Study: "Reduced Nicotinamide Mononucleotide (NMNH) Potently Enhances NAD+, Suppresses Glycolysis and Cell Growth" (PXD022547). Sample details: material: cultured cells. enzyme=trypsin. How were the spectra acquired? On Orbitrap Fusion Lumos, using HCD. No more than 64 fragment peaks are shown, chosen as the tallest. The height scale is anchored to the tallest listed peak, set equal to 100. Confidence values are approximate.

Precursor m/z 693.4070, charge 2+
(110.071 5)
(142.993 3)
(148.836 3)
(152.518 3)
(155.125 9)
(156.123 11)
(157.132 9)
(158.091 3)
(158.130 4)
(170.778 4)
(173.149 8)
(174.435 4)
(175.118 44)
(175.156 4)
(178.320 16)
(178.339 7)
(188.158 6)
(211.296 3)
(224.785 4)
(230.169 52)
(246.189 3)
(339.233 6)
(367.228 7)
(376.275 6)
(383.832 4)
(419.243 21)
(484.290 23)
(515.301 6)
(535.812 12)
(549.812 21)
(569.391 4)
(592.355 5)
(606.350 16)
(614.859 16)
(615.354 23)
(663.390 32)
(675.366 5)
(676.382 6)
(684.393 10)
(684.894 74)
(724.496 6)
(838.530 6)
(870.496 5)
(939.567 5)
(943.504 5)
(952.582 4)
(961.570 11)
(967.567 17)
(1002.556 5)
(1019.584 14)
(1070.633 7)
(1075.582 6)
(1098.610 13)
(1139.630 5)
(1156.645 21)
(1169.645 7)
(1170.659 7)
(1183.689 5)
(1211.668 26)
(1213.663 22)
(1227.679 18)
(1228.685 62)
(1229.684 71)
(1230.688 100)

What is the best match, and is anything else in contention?
(tmt)-HK(tmt)NEMLR
Match confidence: probable, 95%

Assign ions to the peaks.
m/z 110.071: immonium H
m/z 158.091: y1-NH3
m/z 175.118: y1
m/z 230.169: whole tag
m/z 339.233: a1
m/z 367.228: b1
m/z 419.243: y3
m/z 484.290: b4++
m/z 549.812: b5++
m/z 606.350: b6++
m/z 684.393: parent-H2O++
m/z 684.894: parent-NH3++
m/z 724.496: b2
m/z 838.530: b3
m/z 967.567: b4
m/z 1002.556: y6-NH3
m/z 1019.584: y6
m/z 1098.610: b5

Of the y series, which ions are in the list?
y1, y3 and y6.

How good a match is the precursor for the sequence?
The calculated m/z is 693.4080, so the error is -1.5 ppm.